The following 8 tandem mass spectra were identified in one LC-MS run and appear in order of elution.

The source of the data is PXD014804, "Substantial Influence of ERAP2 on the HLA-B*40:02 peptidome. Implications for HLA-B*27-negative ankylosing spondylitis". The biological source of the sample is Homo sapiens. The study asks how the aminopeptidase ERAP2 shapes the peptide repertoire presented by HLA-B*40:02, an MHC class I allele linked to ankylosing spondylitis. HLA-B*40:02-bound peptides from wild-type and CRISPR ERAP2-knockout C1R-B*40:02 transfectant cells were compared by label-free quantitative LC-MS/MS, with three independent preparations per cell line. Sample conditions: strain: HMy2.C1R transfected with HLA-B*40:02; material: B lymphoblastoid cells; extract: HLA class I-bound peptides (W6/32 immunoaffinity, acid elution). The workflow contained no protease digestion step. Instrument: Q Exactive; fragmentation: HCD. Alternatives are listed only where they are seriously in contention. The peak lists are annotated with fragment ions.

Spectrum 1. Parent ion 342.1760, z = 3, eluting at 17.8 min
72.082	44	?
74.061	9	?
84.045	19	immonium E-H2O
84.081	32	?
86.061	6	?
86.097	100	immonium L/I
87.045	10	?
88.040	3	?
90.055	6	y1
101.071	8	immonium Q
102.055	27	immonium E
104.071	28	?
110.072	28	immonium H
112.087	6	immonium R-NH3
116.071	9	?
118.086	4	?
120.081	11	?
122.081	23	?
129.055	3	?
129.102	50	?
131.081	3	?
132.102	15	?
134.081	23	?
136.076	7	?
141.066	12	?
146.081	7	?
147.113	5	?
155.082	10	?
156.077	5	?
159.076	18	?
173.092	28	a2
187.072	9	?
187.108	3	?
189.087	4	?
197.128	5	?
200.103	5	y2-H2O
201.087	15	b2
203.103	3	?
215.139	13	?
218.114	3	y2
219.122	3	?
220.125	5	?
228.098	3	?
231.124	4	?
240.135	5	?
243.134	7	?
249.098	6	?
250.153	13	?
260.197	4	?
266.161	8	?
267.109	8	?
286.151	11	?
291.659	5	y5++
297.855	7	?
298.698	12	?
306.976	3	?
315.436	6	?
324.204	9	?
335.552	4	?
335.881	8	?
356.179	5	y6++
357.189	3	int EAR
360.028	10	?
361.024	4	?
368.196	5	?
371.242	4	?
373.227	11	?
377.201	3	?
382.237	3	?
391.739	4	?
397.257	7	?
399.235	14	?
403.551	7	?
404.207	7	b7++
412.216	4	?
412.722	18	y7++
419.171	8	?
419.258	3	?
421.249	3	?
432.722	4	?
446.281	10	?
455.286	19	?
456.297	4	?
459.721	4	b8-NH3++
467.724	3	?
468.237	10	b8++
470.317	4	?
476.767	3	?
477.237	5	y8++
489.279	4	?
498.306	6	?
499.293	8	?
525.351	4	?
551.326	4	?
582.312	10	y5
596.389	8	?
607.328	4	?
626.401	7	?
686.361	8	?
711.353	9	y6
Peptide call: AELEARHQA
Confidence: very strong
Other possibilities: nothing close
Modified residues: none
Matched intensity: 32%
Cleavages seen: 6 of 8
Neutral mass: 1023.506 Da

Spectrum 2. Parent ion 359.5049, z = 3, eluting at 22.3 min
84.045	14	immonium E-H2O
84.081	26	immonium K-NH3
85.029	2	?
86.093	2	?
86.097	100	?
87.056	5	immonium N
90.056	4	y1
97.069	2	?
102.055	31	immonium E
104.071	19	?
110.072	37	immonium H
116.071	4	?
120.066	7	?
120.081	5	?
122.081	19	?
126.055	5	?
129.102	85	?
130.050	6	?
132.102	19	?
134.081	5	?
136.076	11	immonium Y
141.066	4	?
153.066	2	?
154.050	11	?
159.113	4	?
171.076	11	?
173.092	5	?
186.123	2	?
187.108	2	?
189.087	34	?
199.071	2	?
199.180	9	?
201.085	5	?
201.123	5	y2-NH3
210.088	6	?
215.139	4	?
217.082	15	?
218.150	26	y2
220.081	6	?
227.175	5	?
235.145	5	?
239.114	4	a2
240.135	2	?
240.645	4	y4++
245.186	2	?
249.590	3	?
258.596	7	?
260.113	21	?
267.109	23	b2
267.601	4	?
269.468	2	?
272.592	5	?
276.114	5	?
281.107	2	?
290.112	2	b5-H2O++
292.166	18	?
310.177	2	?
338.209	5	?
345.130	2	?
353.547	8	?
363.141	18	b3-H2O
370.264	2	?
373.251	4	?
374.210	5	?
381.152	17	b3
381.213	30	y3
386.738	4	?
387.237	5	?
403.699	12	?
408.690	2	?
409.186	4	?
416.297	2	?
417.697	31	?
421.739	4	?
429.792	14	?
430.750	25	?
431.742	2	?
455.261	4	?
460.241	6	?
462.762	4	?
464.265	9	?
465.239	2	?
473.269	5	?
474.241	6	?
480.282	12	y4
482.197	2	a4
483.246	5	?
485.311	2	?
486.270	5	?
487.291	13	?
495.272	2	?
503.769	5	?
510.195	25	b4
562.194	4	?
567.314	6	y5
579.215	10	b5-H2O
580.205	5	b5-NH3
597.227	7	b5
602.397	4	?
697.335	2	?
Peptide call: HENESVYKA
Confidence: very strong
Other possibilities: nothing close
Modified residues: none
Matched intensity: 32%
Cleavages seen: 7 of 8
Neutral mass: 1075.493 Da

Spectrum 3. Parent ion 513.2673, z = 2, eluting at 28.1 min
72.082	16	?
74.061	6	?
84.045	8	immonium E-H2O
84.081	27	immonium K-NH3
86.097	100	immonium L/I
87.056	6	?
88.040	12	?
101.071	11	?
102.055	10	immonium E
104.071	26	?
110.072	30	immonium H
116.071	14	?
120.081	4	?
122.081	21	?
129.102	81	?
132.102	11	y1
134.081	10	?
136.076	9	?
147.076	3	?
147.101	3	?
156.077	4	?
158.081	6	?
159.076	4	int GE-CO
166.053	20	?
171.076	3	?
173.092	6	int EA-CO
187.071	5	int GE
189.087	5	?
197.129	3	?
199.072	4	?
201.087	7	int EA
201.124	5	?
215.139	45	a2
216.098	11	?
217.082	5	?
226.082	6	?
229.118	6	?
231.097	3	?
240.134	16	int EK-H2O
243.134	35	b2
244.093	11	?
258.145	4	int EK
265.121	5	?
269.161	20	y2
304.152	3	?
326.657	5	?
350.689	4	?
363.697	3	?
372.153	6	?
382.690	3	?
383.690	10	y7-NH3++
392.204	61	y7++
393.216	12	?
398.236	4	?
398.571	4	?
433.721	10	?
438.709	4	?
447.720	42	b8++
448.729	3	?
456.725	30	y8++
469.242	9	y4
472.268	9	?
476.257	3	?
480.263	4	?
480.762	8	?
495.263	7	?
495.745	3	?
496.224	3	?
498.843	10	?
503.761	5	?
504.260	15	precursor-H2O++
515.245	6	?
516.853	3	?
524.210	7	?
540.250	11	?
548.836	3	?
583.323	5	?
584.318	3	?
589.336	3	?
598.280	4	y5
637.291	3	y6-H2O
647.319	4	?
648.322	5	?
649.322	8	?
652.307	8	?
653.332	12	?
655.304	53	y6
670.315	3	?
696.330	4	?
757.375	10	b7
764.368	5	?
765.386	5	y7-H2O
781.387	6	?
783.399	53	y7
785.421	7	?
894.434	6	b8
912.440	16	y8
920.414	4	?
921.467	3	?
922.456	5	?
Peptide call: IEKGEAEHL
Confidence: very strong
Other possibilities: nothing close
Modified residues: none
Matched intensity: 54%
Cleavages seen: 7 of 8
Neutral mass: 1024.520 Da

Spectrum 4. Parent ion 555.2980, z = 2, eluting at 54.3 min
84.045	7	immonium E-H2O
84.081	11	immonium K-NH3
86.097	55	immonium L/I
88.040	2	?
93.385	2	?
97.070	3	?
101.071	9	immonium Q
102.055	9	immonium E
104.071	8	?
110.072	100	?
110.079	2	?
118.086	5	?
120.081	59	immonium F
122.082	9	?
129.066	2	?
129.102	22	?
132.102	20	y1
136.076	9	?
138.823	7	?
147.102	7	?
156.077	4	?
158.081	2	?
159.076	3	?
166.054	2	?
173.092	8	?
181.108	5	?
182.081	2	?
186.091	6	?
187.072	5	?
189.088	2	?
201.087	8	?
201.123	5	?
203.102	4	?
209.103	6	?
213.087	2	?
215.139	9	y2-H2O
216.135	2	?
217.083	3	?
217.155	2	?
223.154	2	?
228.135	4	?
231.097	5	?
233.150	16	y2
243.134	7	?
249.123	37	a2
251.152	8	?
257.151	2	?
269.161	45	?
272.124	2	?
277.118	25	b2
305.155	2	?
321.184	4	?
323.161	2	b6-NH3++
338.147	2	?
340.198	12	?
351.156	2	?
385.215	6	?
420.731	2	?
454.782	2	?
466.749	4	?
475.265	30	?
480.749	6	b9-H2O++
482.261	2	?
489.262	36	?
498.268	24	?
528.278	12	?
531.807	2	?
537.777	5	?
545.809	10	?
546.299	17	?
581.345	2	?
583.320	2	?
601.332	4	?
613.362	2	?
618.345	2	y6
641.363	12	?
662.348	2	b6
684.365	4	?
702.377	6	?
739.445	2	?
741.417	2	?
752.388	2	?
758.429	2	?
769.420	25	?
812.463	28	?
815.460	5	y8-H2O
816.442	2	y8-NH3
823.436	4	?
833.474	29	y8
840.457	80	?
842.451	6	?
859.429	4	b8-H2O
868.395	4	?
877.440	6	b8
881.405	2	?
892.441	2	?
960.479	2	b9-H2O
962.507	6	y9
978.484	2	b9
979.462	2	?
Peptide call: FESKLGSQTL
Confidence: very strong
Other possibilities: nothing close
Modified residues: none
Matched intensity: 32%
Cleavages seen: 6 of 9
Neutral mass: 1108.581 Da

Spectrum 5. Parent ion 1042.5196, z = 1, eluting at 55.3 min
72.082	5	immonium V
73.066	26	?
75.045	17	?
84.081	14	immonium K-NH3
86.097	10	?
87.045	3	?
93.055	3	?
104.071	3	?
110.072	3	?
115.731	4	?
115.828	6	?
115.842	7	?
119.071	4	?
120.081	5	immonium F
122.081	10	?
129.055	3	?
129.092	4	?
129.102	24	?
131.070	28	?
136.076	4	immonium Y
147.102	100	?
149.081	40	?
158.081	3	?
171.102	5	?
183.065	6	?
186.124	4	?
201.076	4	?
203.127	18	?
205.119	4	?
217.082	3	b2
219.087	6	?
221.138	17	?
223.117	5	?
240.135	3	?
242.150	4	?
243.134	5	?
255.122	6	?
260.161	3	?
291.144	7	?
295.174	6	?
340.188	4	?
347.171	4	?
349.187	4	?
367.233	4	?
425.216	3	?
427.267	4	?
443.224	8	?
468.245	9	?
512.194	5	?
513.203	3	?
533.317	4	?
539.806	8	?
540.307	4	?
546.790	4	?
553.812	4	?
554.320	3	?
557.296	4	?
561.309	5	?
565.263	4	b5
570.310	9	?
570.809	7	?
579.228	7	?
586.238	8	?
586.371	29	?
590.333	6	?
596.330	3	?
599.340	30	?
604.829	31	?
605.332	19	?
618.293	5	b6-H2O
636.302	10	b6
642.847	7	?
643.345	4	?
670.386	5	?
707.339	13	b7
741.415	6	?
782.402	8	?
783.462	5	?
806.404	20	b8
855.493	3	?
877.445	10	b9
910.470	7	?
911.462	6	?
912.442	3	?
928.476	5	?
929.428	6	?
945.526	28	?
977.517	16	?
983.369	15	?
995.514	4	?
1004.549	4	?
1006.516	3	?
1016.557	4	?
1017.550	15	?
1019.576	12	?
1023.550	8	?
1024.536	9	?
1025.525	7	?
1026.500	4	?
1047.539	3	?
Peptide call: SEYGKAAVAF
Confidence: strong
Other possibilities: nothing close
Modified residues: none
Matched intensity: 10%
Cleavages seen: 6 of 9
Neutral mass: 1041.512 Da

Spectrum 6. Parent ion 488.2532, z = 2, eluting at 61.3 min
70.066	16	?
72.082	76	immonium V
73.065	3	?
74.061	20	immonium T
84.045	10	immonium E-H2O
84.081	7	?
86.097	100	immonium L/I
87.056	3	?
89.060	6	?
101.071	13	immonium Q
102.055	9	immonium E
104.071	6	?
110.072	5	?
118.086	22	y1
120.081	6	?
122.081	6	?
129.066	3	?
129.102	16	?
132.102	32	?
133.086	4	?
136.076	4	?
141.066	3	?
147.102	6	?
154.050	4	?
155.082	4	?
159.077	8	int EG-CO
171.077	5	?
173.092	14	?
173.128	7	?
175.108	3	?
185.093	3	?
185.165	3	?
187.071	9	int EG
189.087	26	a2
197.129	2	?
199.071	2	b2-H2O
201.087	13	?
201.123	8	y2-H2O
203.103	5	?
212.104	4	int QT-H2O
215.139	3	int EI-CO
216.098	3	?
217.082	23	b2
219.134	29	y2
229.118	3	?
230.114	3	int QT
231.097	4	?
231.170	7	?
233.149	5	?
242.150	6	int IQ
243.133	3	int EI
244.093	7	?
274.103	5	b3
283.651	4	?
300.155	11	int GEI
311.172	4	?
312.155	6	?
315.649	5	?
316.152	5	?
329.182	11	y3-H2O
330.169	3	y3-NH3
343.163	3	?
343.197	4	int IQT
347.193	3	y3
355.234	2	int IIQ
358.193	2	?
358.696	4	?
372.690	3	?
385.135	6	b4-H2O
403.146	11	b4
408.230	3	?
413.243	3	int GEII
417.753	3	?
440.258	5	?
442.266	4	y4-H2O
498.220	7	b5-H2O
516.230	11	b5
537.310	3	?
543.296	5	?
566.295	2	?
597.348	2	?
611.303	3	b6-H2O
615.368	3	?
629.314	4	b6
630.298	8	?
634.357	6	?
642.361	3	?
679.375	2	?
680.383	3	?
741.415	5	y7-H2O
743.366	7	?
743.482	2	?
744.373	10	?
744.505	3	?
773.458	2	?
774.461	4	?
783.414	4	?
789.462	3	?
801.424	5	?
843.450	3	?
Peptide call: SEGEIIQTV
Confidence: very strong
Other possibilities: nothing close
Modified residues: none
Matched intensity: 57%
Cleavages seen: 7 of 8
Neutral mass: 974.492 Da

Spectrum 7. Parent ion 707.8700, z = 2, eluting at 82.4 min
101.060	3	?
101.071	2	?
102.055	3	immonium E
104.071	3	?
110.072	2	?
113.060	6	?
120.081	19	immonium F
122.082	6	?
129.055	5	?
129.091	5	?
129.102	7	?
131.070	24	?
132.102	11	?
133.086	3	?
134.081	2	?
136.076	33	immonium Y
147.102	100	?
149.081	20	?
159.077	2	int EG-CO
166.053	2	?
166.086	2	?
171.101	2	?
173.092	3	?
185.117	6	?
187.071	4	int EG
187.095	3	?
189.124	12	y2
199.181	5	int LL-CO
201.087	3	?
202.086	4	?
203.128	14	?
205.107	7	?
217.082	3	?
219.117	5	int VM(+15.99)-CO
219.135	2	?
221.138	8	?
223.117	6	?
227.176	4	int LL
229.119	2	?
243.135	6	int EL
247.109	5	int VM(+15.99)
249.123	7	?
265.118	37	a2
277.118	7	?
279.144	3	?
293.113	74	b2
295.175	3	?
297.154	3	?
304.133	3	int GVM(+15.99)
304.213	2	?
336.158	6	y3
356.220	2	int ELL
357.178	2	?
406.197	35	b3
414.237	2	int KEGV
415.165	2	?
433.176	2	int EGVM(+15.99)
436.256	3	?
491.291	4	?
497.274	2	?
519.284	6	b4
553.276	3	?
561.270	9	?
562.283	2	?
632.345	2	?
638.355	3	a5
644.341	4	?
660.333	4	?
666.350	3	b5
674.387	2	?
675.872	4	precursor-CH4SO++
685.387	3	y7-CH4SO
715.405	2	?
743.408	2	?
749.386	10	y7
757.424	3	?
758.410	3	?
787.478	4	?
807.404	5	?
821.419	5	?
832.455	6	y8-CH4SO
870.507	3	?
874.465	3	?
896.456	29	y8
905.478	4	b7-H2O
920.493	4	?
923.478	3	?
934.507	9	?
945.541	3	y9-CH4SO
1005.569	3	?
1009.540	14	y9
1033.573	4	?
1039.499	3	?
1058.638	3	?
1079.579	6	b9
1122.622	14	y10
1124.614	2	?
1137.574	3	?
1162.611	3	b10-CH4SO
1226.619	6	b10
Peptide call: YELLFKEGVM(+15.99)VA
Confidence: very strong
Other possibilities: nothing close
Modified residues: oxidation on M10
Matched intensity: 49%
Cleavages seen: 6 of 11
Neutral mass: 1413.725 Da

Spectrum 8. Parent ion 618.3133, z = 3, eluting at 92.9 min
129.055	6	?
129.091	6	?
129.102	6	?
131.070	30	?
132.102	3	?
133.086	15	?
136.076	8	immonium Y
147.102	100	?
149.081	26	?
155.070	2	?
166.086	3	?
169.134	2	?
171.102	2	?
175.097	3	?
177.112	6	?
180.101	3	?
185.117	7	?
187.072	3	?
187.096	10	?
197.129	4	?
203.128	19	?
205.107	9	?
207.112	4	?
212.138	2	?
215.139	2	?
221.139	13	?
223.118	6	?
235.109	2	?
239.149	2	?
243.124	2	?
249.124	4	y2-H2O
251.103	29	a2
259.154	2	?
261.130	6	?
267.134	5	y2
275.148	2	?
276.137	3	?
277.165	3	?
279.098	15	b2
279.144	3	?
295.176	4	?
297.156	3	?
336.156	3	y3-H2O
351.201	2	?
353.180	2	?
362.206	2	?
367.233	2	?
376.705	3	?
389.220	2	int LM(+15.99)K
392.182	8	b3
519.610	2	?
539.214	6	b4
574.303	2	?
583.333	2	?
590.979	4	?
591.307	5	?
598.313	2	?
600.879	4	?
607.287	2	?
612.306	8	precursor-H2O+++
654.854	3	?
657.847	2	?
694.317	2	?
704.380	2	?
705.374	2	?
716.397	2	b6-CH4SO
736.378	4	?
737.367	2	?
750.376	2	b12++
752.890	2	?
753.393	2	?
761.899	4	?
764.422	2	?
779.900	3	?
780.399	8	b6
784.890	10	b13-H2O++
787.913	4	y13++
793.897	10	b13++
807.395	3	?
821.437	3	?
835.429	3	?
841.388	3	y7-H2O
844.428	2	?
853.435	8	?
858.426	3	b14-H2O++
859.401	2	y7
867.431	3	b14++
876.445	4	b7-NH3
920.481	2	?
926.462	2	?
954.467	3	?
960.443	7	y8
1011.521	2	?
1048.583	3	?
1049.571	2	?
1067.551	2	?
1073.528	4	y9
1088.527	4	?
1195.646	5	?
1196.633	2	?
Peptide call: DYLM(+15.99)KILTERGYSFT
Confidence: very strong
Other possibilities: nothing close
Modified residues: oxidation on M4
Matched intensity: 26%
Cleavages seen: 9 of 14
Neutral mass: 1851.918 Da